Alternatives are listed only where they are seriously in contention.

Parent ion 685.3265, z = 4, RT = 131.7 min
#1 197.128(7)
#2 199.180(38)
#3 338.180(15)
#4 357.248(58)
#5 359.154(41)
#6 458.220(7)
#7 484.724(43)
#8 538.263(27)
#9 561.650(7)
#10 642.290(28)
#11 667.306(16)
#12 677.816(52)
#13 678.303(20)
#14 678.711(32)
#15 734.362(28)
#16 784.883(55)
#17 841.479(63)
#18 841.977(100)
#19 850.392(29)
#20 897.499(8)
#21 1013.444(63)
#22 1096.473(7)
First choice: TEQVPVEANAMTLATVDGEGRPHC(cam)R
P(correct): 0.90
Next best: none
Molecular formula: C112H184N36O40S2
Theoretical neutral mass: 2737.2912 Da
Precursor mass error: -5.2 ppm
Share of listed intensity explained: 38%
Cleavages seen: 8 of 24
Measured neutral mass: 2737.277 Da
Stretches of unproven order: T1-Q3, P5-A10, T15-D17, G18-R25
Peak annotations:
784.883  y14 2+
677.816  y12 2+
484.724  y8 2+
359.154  b3
850.392  y15 2+
734.362  y13 2+
642.290  y11 2+
458.220  b4

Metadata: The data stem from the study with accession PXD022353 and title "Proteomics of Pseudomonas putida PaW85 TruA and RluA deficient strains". The biological source of the sample is Pseudomonas putida KT2440. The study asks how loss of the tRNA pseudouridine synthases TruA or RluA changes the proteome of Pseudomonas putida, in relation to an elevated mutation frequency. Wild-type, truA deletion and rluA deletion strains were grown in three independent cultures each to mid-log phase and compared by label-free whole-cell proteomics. Conditions of this sample: strain: PaW85 (KT2440 isogenic); material: whole cells; genotype: rluA deletion; medium: M9 glucose + casamino acids; time: mid-log phase. Protease for the digest: trypsin. The data come from LTQ Orbitrap XL.